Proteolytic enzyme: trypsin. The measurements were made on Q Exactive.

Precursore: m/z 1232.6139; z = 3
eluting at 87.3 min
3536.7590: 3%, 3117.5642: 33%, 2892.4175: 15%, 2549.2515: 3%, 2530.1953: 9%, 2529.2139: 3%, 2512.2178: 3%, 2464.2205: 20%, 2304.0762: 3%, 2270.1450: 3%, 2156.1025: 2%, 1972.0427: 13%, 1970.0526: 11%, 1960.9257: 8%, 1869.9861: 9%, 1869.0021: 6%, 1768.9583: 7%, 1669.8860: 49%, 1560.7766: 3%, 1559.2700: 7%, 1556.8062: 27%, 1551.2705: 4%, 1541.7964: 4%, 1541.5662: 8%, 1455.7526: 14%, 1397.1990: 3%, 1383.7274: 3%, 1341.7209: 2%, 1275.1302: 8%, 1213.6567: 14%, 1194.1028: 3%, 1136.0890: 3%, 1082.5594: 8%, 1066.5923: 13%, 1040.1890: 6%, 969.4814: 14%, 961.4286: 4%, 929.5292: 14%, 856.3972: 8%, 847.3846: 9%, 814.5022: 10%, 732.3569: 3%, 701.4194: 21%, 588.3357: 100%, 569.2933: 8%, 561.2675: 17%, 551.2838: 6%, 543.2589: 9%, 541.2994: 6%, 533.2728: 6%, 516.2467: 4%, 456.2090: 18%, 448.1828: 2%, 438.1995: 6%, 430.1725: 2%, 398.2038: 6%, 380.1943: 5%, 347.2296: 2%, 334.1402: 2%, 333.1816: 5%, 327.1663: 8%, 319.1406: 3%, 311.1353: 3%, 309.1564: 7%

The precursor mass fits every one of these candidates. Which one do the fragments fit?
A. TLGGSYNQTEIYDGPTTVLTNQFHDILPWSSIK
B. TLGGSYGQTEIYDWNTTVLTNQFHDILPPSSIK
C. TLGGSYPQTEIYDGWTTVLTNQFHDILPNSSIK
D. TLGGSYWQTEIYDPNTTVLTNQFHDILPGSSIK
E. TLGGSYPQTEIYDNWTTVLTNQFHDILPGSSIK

(E)

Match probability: 0.99
Explained peaks:
588.3357: y6
1669.8860: y15
3117.5642: y27
1556.8062: y14
701.4194: y7
456.2090: internal PQTE
561.2675: b6-H2O
2892.4175: y25
1455.7526: y13
929.5292: y9
1213.6567: y11
1066.5923: y10
814.5022: y8
1869.9861: y17
327.1663: internal PQT
1275.1302: y22^2
569.2933: internal PQTEI
1559.2700: y27^2
1768.9583: y16
309.1564: internal PQT-H2O
398.2038: b5-H2O
1136.0890: y20^2
2549.2515: y22
732.3569: internal PQTEIY
347.2296: y3
1341.7209: y12